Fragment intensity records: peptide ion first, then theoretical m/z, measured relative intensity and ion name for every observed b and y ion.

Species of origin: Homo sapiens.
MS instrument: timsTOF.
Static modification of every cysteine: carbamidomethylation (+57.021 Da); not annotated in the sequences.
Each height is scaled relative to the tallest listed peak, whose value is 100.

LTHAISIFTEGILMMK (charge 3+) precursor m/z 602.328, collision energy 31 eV
[536.319, 100] = b5
[409.194, 84] = y3
[522.278, 81] = y4
[692.383, 69] = y6
[623.351, 55] = b6
[278.153, 45] = y2
[922.474, 34] = y8

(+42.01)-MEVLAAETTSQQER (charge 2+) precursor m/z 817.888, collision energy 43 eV
[303.101, 100] = b2
[402.169, 71] = b3
[748.358, 60] = y6
[515.253, 51] = b4
[432.220, 49] = y3
[978.449, 39] = y8
[849.406, 36] = y7
[586.291, 30] = b5
[1049.486, 26] = y9
[1233.607, 24] = y11
[647.311, 22] = y5
[657.328, 22] = b6
[786.370, 21] = b7
[560.279, 20] = y4
[1332.675, 19] = y12
[1120.523, 19] = y10
[887.418, 16] = b8

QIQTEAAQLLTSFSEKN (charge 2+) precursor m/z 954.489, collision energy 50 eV
[742.373, 100] = b7
[1038.547, 100] = y9
[390.198, 94] = y3
[711.331, 90] = y6
[1237.642, 68] = y11
[624.299, 66] = y5
[477.230, 52] = y4
[925.463, 42] = y8

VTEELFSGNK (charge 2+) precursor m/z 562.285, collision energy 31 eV
[330.166, 100] = b3
[1024.495, 95] = y9
[201.123, 76] = b2
[665.362, 72] = y6
[552.278, 68] = y5
[923.447, 67] = y8
[459.209, 63] = b4
[318.177, 54] = y3
[405.209, 46] = y4
[806.393, 21] = b7
[794.404, 18] = y7

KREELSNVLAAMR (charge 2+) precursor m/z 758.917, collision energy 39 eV
[561.318, 100] = y5
[377.197, 81] = y3
[774.429, 78] = y7
[861.461, 76] = y8
[660.386, 64] = y6
[414.246, 57] = b3
[956.516, 56] = b8
[543.289, 54] = b4
[306.159, 51] = y2
[857.448, 48] = b7
[1232.630, 42] = y11
[1069.600, 40] = b9
[285.203, 37] = b2
[743.405, 31] = b6
[1103.588, 29] = y10
[974.545, 18] = y9
[656.373, 15] = b5
[1140.637, 15] = b10
[1342.715, 14] = b12